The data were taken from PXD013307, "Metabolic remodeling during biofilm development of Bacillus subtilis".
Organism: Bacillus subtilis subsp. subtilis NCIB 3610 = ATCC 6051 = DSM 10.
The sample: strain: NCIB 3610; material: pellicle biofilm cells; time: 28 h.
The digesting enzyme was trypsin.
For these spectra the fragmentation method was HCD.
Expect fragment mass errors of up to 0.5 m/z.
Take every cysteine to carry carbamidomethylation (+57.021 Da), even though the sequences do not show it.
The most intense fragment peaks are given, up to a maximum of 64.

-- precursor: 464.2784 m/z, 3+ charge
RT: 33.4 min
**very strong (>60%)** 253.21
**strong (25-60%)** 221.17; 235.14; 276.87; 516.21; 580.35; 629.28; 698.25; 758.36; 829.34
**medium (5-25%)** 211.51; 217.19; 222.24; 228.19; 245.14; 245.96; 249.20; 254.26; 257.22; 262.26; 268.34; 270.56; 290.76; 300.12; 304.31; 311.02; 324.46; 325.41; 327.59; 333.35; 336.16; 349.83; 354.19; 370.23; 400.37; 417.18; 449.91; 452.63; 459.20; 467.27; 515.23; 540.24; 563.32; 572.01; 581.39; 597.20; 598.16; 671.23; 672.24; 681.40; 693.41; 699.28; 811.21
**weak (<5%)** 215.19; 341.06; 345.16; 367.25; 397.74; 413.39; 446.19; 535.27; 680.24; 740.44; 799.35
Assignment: KKPIIITGWTPH, firm
Modifications: none
Chemical formula: C67H107N17O15
Calculated monoisotopic mass: 1389.8133 Da
Precursor error: +0.1 ppm
Explained intensity: 38%
Backbone bonds with an ion: 7 of 11
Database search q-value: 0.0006
Observed mass: 1389.813 Da
Order not fixed by the main ion series: P3-I4, W9-T10, P11-H12
Identified fragments:
253.21 → y2
580.35 → b5
235.14 → y2-H2O
698.25 → y6
597.20 → y5
354.19 → b3 or y3
581.39 → b5 iso1
257.22 → b2
699.28 → y6 iso1
467.27 → b4
540.24 → y4
290.76 → b5++
563.32 → b5-NH3
598.16 → y5 iso1
270.56 → y4++
693.41 → b6
349.83 → y6++
680.24 → y6-H2O